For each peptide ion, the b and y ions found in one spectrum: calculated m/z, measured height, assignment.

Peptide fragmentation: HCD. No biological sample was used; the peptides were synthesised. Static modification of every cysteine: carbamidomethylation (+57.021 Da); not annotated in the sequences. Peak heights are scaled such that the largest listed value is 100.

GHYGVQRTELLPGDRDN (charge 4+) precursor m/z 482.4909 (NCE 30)
- 133.061 17 [y1]
- 195.088 40 [b2]
- 337.149 85 [y6²⁺]
- 358.151 15 [b3]
- 399.704 2 [b7²⁺]
- 404.189 5 [y3]
- 415.172 3 [b4]
- 450.233 5 [y8²⁺]
- 514.241 3 [b5]
- 514.749 100 [b9²⁺]
- 519.216 7 [y4]
- 571.291 99 [b10²⁺]
- 576.237 44 [y5]
- 627.833 16 [b11²⁺]
- 673.290 90 [y6]
- 1028.491 6 [b9]
- 1141.575 5 [b10]

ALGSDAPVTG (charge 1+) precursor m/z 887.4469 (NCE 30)
- 177.087 9 [y2]
- 185.128 5 [b2]
- 242.150 4 [b3]
- 276.155 5 [y3]
- 373.208 100 [y4]
- 444.209 8 [b5]
- 515.246 18 [b6]
- 612.299 6 [b7]
- 711.367 6 [b8]
- 812.415 4 [b9]

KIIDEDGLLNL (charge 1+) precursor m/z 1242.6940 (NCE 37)
- 242.186 50 [b2]
- 246.145 26 [y2]
- 355.270 100 [b3]
- 470.297 66 [b4]
- 599.340 40 [b5]
- 714.367 40 [b6]
- 771.388 58 [b7]
- 884.472 66 [b8]
- 997.556 32 [b9]

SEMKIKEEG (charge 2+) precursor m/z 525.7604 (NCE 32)
- 205.082 12 [y2]
- 217.082 100 [b2]
- 334.124 8 [y3]
- 348.122 10 [b3]
- 352.203 12 [y6²⁺]
- 417.723 58 [y7²⁺]
- 423.723 11 [b7²⁺]
- 462.219 46 [y4]
- 476.217 14 [b4]
- 482.244 10 [y8²⁺]
- 488.244 21 [b8²⁺]
- 575.304 53 [y5]
- 589.301 28 [b5]
- 703.398 64 [y6]
- 834.439 65 [y7]
- 846.439 18 [b7]

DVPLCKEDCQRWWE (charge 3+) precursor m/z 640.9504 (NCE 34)
- 148.060 100 [y1]
- 215.103 37 [b2]
- 312.155 6 [b3]
- 334.140 17 [y2]
- 479.221 2 [b8²⁺]
- 520.219 4 [y3]
- 668.791 18 [y9²⁺]
- 676.320 15 [y4]
- 748.806 64 [y10²⁺]
- 804.379 9 [y5]
- 805.348 47 [y11²⁺]
- 853.874 72 [y12²⁺]
- 964.409 15 [y6]
- 1079.436 13 [y7]
- 1208.479 17 [y8]
- 1336.574 4 [y9]

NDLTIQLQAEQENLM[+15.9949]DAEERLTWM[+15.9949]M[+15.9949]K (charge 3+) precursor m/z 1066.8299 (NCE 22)
- 230.077 24 [b2]
- 343.161 46 [b3]
- 441.184 4 [y3]
- 444.209 57 [b4]
- 557.293 13 [b5]
- 627.263 2 [y4]
- 663.813 2 [y10²⁺]
- 685.352 24 [b6]
- 721.326 7 [y11²⁺]
- 794.844 4 [y12²⁺]
- 798.436 22 [b7]
- 851.386 4 [y13²⁺]
- 908.407 11 [y14²⁺]
- 926.494 11 [b8]
- 972.929 15 [y15²⁺]
- 997.531 11 [b9]
- 1036.958 17 [y16²⁺]
- 1101.479 37 [y17²⁺]
- 1126.538 7 [y8]
- 1136.998 65 [y18²⁺]
- 1201.027 80 [y19²⁺]
- 1254.632 2 [b11]
- 1257.569 72 [y20²⁺]
- 1321.598 100 [y21²⁺]
- 1326.618 4 [y10]
- 1378.140 48 [y22²⁺]
- 1379.653 15 [b23²⁺]
- 1428.664 35 [y23²⁺]
- 1485.206 4 [y24²⁺]

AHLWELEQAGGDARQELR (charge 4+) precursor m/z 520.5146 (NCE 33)
- 175.119 21 [y1]
- 209.103 22 [b2]
- 288.203 33 [y2]
- 319.158 2 [b5²⁺]
- 322.187 36 [b3]
- 351.206 2 [y5²⁺]
- 375.700 2 [b6²⁺]
- 386.725 74 [y6²⁺]
- 417.246 4 [y3]
- 440.222 4 [b7²⁺]
- 444.238 6 [y7²⁺]
- 472.749 10 [y8²⁺]
- 501.260 86 [y9²⁺]
- 504.251 2 [b8²⁺]
- 508.267 14 [b4]
- 536.778 100 [y10²⁺]
- 545.304 7 [y4]
- 600.808 66 [y11²⁺]
- 624.318 1 [y16³⁺]
- 637.309 62 [b5]
- 665.329 23 [y12²⁺]
- 721.871 3 [y13²⁺]
- 750.393 31 [b6]
- 772.442 6 [y6]
- 879.436 13 [b7]

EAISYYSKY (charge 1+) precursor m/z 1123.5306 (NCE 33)
- 182.081 3 [y1]
- 201.087 86 [b2]
- 310.176 100 [y2]
- 314.171 56 [b3]
- 397.208 96 [y3]
- 401.203 58 [b4]
- 560.271 97 [y4]
- 564.266 32 [b5]
- 723.335 44 [y5]
- 727.330 18 [b6]
- 810.367 49 [y6]
- 814.362 7 [b7]
- 923.451 14 [y7]
- 942.457 10 [b8]
- 994.488 7 [y8]

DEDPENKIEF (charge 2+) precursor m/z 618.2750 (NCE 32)
- 166.086 83 [y1]
- 245.077 100 [b2]
- 295.129 7 [y2]
- 360.104 36 [b3]
- 408.213 1 [y3]
- 414.672 1 [b7²⁺]
- 438.727 53 [y7²⁺]
- 457.157 2 [b4]
- 496.240 3 [y8²⁺]
- 536.308 11 [y4]
- 586.199 8 [b5]
- 650.351 15 [y5]
- 700.242 10 [b6]
- 779.393 10 [y6]
- 828.337 11 [b7]
- 876.446 51 [y7]
- 941.421 37 [b8]
- 991.473 11 [y8]
- 1070.464 19 [b9]

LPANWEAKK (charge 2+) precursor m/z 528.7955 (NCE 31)
- 147.113 9 [y1]
- 211.144 6 [b2]
- 275.208 3 [y2]
- 282.181 2 [b3]
- 346.245 5 [y3]
- 396.224 2 [b4]
- 423.727 2 [y7²⁺]
- 472.253 100 [y8²⁺]
- 475.287 3 [y4]
- 661.367 6 [y5]
- 711.346 2 [b6]
- 775.410 12 [y6]
- 782.383 1 [b7]
- 846.447 24 [y7]
- 910.478 1 [b8]
- 943.500 17 [y8]

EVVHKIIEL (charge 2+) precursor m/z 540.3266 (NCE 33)
- 132.102 76 [y1]
- 229.118 95 [b2]
- 261.145 27 [y2]
- 328.187 5 [b3]
- 353.716 3 [b6²⁺]
- 374.229 8 [y3]
- 376.737 49 [y6²⁺]
- 410.258 11 [b7²⁺]
- 426.271 54 [y7²⁺]
- 465.246 35 [b4]
- 474.779 19 [b8²⁺]
- 475.805 8 [y8²⁺]
- 593.341 62 [b5]
- 615.408 54 [y5]
- 706.425 100 [b6]
- 752.466 84 [y6]
- 819.509 57 [b7]
- 851.535 43 [y7]
- 948.551 19 [b8]

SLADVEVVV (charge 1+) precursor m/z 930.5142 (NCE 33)
- 201.123 81 [b2]
- 217.155 16 [y2]
- 272.160 15 [b3]
- 387.187 100 [b4]
- 486.256 59 [b5]
- 615.298 64 [b6]
- 714.367 18 [b7]